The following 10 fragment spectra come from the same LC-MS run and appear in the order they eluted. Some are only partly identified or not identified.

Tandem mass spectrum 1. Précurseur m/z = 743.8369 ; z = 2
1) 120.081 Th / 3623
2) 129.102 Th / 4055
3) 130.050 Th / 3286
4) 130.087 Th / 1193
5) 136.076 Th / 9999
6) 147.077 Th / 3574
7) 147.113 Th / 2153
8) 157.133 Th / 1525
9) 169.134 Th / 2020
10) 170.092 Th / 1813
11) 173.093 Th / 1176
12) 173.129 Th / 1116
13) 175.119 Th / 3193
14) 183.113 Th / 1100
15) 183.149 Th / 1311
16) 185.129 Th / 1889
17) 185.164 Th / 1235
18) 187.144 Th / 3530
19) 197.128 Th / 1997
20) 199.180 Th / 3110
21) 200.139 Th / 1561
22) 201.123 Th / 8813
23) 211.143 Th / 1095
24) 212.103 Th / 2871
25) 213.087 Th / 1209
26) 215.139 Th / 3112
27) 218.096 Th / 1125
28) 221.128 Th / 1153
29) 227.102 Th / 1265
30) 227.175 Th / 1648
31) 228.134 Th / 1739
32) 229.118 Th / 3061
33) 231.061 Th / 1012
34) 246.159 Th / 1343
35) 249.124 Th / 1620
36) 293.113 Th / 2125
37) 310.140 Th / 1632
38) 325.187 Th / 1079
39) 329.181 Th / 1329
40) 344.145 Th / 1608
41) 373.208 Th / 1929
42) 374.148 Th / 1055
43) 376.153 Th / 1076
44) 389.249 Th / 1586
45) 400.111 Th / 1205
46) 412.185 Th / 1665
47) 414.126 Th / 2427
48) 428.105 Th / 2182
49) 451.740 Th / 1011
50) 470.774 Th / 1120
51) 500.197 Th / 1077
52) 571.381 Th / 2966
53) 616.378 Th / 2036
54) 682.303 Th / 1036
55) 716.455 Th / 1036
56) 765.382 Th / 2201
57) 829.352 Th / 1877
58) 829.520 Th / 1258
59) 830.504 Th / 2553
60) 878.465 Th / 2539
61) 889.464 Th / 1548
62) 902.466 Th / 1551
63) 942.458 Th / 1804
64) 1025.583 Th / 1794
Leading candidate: DDNSLLFM[Oxidation]ETSAK (confidence 50%)
Precursor neutral mass: 1485.659 Da
Fragment matches:
120.081,immonium F
129.102,y1-H2O+
130.087,y1-NH3+
147.113,y1+
200.139,y2-H2O+
201.123,y2-NH3+
231.061,b2+
414.126,b4-H2O+
682.303,y6+
765.382,y7-CH4SO+
878.465,y8-CH4SO+
942.458,y8+

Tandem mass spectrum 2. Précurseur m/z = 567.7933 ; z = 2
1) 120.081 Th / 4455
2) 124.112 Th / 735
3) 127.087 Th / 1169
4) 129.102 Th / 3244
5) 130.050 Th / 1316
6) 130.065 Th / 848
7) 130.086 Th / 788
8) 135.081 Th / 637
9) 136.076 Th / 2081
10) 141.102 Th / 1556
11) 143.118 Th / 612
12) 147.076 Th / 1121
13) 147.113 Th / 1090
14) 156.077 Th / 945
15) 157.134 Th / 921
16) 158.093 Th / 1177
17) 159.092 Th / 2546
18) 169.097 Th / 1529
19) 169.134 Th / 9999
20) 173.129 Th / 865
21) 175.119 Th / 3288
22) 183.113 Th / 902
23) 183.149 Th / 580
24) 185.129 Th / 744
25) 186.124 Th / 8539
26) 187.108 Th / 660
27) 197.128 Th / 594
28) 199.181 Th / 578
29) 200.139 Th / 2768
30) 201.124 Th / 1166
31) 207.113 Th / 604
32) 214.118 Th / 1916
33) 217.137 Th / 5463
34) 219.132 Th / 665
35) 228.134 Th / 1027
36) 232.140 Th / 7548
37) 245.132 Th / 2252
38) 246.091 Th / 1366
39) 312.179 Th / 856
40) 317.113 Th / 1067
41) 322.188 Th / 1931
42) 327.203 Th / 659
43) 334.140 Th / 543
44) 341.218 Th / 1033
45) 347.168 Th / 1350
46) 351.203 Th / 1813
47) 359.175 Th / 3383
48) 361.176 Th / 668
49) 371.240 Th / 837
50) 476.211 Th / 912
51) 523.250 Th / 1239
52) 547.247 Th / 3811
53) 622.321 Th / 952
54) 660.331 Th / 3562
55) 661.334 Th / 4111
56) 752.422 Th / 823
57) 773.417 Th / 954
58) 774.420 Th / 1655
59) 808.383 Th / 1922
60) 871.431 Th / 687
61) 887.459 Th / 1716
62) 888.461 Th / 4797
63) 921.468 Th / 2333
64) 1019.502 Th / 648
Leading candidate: NVLGEVGDGFK (confidence 85%)
Mods: none
Error: +0.3 ppm
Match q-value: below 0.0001
Precursor neutral mass: 1133.572 Da
Fragment matches:
120.081,immonium F
129.102,y1-H2O+
130.086,y1-NH3+
147.113,y1+
186.124,a2+
214.118,b2+
327.203,b3+
351.203,y3+
523.250,y5+
622.321,y6+
808.383,y8+
921.468,y9+

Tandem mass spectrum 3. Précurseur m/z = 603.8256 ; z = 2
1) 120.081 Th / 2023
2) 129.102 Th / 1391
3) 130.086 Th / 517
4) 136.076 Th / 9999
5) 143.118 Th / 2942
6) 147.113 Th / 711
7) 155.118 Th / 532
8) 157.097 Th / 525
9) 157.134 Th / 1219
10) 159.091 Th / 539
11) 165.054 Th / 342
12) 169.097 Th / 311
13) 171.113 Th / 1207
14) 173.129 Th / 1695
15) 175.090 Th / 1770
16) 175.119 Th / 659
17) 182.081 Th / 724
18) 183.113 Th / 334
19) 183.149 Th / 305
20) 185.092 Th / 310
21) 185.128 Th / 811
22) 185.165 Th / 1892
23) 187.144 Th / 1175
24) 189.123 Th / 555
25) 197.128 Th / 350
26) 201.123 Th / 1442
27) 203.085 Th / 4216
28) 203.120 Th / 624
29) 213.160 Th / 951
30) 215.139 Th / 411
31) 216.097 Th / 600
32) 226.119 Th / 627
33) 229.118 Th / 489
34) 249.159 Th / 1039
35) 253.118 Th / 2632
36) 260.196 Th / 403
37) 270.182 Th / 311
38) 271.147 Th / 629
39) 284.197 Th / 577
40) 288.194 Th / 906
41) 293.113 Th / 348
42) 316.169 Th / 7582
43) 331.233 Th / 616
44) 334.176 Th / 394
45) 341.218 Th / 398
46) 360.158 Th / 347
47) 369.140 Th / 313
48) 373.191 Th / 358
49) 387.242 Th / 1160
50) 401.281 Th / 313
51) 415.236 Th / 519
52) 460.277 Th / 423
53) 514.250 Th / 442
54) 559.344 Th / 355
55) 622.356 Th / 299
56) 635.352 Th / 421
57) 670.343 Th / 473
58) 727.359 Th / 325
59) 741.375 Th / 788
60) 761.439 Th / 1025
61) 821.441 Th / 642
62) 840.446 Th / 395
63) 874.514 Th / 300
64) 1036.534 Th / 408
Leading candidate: GLSQDFVEALK (confidence 90%)
Mods: none
Error: +6.2 ppm
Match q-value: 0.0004
Precursor neutral mass: 1205.637 Da
Fragment matches:
120.081,immonium F
129.102,y1-H2O+
130.086,y1-NH3+
143.118,a2+
147.113,y1+
171.113,b2+
260.196,y2+
331.233,y3+
460.277,y4+
559.344,y5+
821.441,y7+
1036.534,y9+

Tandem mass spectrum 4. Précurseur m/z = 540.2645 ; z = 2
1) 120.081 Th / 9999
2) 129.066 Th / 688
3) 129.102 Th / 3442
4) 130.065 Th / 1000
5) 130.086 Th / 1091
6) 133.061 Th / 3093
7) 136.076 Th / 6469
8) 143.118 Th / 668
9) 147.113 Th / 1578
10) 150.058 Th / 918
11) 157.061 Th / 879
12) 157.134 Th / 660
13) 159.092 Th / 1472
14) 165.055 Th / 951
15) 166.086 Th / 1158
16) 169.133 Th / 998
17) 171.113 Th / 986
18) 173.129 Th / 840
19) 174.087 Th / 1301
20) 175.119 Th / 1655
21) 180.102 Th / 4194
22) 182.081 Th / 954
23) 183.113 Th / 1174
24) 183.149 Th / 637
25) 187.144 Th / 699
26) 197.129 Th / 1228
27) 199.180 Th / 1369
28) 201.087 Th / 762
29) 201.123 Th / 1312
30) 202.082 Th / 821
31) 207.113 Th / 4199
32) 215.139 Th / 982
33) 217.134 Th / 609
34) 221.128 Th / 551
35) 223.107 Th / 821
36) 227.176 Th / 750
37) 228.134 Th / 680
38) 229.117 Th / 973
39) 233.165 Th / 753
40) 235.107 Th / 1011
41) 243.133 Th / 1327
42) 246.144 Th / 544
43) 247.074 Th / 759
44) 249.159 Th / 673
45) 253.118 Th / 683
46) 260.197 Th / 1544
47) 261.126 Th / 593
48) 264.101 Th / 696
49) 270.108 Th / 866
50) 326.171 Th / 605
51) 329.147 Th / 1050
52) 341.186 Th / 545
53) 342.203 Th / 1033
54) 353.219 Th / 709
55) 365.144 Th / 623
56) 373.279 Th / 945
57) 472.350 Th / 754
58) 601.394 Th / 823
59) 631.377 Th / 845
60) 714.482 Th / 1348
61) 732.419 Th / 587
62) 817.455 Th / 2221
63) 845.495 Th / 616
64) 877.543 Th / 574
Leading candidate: no peptide assigned
Precursor neutral mass: 1078.514 Da

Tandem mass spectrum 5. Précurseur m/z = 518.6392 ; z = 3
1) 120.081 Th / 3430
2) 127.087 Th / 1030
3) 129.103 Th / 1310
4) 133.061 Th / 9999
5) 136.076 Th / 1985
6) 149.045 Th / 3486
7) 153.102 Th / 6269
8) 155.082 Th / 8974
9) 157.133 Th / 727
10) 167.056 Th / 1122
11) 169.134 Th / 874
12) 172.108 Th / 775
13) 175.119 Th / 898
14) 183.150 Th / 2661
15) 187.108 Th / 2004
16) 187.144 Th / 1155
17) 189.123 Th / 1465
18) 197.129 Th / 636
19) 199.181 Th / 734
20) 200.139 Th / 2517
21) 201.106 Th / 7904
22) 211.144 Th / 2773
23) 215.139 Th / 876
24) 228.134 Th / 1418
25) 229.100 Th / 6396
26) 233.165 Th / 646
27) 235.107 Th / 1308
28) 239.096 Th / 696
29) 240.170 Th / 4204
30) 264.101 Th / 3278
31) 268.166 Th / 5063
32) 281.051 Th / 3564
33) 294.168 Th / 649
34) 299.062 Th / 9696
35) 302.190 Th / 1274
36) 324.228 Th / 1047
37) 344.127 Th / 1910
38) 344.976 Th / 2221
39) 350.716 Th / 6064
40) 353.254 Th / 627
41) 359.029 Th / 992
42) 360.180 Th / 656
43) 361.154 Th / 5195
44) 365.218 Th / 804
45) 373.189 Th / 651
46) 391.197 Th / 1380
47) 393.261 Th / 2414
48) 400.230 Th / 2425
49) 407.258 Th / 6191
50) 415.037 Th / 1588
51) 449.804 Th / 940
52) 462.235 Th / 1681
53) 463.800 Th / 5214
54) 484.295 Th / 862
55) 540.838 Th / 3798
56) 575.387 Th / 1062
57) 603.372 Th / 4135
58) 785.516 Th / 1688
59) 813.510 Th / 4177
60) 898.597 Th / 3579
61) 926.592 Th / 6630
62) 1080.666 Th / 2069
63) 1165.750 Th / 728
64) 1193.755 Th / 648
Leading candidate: HRIPVPILPGLPMN (confidence 99%)
Mods: none
Error: +2.9 ppm
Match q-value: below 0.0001
Precursor neutral mass: 1552.896 Da
Fragment matches:
133.061,y1+
264.101,y2+
268.166,LPG internal
294.168,b2+
302.190,b5++
324.228,PIL internal
344.127,y3-NH3+
350.716,b6++
361.154,y3+
365.218,PGLP internal
463.800,b8++
540.838,b10++
603.372,b5+
785.516,a7+
813.510,b7+
898.597,a8+
926.592,b8+
1080.666,b10+
1165.750,a11+
1193.755,b11+

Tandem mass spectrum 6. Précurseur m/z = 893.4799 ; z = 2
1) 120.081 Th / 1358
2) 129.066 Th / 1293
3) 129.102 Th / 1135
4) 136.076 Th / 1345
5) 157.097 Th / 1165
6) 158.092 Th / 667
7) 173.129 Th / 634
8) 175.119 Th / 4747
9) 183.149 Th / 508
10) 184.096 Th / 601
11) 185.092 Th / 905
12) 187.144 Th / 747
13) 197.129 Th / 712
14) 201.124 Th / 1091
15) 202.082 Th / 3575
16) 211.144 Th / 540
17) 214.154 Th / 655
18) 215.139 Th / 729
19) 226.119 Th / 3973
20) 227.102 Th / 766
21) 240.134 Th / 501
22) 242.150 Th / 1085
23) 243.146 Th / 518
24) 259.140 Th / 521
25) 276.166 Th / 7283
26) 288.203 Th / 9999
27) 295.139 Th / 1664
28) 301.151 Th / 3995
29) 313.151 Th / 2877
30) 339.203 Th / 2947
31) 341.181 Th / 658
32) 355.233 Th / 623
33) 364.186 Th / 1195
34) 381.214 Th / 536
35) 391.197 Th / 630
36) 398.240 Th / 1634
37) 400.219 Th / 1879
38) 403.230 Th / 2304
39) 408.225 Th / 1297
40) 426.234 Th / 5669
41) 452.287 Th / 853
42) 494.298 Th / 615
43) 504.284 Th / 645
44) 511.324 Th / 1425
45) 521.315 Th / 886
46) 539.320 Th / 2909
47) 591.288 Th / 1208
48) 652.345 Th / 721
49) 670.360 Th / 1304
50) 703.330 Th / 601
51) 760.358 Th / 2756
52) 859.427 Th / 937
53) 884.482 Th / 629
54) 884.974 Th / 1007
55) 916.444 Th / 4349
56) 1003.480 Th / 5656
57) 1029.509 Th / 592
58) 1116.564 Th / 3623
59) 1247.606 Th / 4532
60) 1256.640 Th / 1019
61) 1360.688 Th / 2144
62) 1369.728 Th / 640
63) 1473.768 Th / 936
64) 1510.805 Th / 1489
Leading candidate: SNVVINLIGREWETR (confidence 85%)
Mods: none
Error: -4.5 ppm
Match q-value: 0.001
Precursor neutral mass: 1784.945 Da
Fragment matches:
158.092,y1-NH3+
175.119,y1+
202.082,b2+
259.140,y2-NH3+
276.166,y2+
301.151,b3+
398.240,NLIG internal
400.219,b4+
591.288,y4+
884.482,p-H2O++
884.974,p-NH3++
1029.509,y8-NH3+
1256.640,y10-NH3+
1369.728,y11-NH3+
1510.805,b13+

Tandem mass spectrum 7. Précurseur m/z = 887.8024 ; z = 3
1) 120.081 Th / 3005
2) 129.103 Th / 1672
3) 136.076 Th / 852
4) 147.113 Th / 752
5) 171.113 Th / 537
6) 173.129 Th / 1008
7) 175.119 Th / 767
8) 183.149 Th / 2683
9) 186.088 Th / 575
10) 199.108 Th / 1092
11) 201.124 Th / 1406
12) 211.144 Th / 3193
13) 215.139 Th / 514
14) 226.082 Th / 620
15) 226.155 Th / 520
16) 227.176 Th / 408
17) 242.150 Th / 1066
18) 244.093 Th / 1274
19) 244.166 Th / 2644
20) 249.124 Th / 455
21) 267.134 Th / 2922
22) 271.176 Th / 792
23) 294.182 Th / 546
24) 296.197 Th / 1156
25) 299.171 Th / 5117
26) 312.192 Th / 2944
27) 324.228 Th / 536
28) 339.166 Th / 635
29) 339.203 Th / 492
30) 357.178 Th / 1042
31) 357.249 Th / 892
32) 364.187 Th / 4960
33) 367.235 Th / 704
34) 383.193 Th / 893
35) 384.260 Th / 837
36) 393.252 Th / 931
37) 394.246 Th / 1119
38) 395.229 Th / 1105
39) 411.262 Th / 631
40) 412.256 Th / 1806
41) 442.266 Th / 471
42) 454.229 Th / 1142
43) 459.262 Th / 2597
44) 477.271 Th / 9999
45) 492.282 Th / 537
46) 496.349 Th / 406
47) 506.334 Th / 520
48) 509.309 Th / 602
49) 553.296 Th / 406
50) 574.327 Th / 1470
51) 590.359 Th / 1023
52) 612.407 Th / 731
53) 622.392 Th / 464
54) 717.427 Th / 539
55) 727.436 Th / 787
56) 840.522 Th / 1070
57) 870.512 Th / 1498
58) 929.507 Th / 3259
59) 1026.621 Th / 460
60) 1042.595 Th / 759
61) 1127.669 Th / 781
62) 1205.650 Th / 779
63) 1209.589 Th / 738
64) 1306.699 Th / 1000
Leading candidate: LSLQGDTKN[Deamidated]SDQFVTSVLDGVVLPK (confidence 65%); or LSLQGDTKNSDQ[Deamidated]FVTSVLDGVVLPK (confidence 20%)
Precursor neutral mass: 2660.385 Da
Fragment matches (top candidate):
120.081,immonium F
129.103,y1-H2O+
147.113,y1+
173.129,a2+
201.124,b2+
226.155,y2-H2O+
244.166,y2+
296.197,b3-H2O+
357.249,y3+
442.266,b4+
612.407,y6+
727.436,y7+
840.522,y8+
1026.621,y10+
1127.669,y11+

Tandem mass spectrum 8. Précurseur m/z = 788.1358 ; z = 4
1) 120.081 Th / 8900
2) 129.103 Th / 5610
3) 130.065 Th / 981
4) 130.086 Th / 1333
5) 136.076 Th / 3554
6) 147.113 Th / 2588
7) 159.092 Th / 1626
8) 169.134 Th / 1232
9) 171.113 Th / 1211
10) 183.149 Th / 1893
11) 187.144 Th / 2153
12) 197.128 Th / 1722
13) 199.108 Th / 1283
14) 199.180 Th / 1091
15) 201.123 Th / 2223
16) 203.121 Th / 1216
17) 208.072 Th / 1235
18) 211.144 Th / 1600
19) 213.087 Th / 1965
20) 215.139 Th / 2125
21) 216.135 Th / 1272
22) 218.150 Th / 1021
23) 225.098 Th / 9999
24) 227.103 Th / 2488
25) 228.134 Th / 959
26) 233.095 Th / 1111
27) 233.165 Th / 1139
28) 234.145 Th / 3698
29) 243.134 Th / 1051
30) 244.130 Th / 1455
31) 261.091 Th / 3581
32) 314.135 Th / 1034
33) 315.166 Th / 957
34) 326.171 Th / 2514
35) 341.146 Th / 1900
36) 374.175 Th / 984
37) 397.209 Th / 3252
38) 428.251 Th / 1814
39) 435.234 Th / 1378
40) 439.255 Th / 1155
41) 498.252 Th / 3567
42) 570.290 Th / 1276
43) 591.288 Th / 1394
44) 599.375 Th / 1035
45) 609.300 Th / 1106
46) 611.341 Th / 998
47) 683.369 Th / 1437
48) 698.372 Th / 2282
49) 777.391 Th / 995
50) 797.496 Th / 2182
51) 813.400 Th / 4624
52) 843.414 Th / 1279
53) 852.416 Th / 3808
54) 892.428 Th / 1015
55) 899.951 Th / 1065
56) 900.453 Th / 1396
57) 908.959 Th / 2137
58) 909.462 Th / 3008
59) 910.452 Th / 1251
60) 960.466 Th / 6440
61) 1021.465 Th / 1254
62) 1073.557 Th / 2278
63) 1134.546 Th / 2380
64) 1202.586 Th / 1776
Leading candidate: SHPLSSPADEIKTPDQIMELFDSITYSK (confidence 99%)
Mods: none
Error: -4.2 ppm
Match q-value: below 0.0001
Precursor neutral mass: 3148.514 Da
Fragment matches:
120.081,immonium F
129.103,y1-H2O+
130.086,y1-NH3+
136.076,immonium Y
147.113,y1+
183.149,PL-CO internal
187.144,IT-CO internal
197.128,IT-H2O internal
199.108,y3++
201.123,LS internal
211.144,PL internal
213.087,PD internal
215.139,IT internal
216.135,y2-H2O+
225.098,b2+
233.095,ME-CO internal
234.145,y2+
243.134,EI internal
261.091,ME internal
314.135,TPD internal
341.146,PDQ internal
374.175,IME internal
397.209,y3+
435.234,b4+
498.252,y4+
591.288,b6-H2O+
609.300,b6+
611.341,y5+
698.372,y6+
777.391,b8+
813.400,y7+
843.414,b16-H2O++
852.416,b16++
899.951,b17-H2O++
900.453,b17-NH3++
908.959,b17++
909.462,b17++ M+1
960.466,y8+
1021.465,b10+
1073.557,y9+
1134.546,b11+
1202.586,y10+

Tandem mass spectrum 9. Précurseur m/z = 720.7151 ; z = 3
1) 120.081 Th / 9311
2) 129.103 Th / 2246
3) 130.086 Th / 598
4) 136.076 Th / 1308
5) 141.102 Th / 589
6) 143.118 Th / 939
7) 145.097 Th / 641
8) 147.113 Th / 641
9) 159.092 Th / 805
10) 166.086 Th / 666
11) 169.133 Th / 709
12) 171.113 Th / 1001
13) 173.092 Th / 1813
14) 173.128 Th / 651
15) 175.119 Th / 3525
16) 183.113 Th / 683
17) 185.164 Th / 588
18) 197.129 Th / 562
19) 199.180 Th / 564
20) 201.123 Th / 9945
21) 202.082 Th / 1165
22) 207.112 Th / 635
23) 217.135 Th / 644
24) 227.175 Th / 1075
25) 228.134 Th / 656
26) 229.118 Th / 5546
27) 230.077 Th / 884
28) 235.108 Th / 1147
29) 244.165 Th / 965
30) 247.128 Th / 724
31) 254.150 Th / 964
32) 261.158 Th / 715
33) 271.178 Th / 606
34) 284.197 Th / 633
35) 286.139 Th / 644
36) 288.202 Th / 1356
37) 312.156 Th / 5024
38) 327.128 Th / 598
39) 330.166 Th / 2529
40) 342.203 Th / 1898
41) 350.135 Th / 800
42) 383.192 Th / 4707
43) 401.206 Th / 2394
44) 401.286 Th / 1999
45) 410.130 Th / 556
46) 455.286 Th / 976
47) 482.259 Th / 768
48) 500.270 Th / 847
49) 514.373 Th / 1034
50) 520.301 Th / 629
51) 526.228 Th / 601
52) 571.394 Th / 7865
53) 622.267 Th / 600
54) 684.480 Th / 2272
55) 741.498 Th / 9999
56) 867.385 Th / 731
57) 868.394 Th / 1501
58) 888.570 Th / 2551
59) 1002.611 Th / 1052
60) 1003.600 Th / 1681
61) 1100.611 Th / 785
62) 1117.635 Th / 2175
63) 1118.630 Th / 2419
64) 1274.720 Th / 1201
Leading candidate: DLTAVSNNAGVDN[Deamidated]FGLGLLLR (confidence 55%); or DLTAVSNN[Deamidated]AGVDNFGLGLLLR (confidence 20%); or DLTAVSN[Deamidated]NAGVDNFGLGLLLR (confidence 15%)
Same sequence; the site is what is uncertain.
Precursor neutral mass: 2159.123 Da
Fragment matches (top candidate):
120.081,immonium F
143.118,AV-CO internal
145.097,TA-CO internal
171.113,AV internal
173.092,TA internal
175.119,y1+
199.180,LL-CO internal
201.123,a2+
202.082,SN internal
227.175,LL internal
228.134,AGV internal
229.118,b2+
271.178,y2-NH3+
284.197,LGL internal
288.202,y2+
312.156,b3-H2O+
330.166,b3+
383.192,b4-H2O+
401.206,b4+
401.286,y3+
482.259,b5-H2O+
500.270,b5+
514.373,y4+
571.394,y5+
684.480,y6+
741.498,y7+
888.570,y8+
1003.600,y9+
1100.611,y10-H2O+
1118.630,y10+
1274.720,y12+

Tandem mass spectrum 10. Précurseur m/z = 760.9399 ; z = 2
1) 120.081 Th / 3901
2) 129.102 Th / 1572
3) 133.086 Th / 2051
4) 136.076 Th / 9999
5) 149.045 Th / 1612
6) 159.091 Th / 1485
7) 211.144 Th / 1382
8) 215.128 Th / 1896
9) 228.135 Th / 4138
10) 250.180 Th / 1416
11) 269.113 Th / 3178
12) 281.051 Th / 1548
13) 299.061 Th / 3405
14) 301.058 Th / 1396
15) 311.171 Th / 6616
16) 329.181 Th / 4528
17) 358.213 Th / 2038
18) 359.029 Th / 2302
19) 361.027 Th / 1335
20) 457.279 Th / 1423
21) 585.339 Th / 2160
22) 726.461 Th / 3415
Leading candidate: LNTIPLFVQLLYS (confidence 60%)
Precursor neutral mass: 1519.865 Da
Fragment matches:
120.081,immonium F
136.076,immonium Y
211.144,IP internal
228.135,b2+
269.113,y2+
311.171,b3-H2O+
329.181,b3+
358.213,PLF internal
457.279,PLFV internal
585.339,PLFVQ internal

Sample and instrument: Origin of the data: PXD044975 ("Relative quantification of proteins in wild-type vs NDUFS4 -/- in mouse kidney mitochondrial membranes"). The specimen is from Mus musculus. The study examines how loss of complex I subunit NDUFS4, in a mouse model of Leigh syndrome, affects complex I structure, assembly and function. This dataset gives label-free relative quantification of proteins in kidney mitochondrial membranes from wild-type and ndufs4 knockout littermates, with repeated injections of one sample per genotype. Proteolysis was carried out with trypsin. MS/MS on Q Exactive HF, fragmentation by HCD.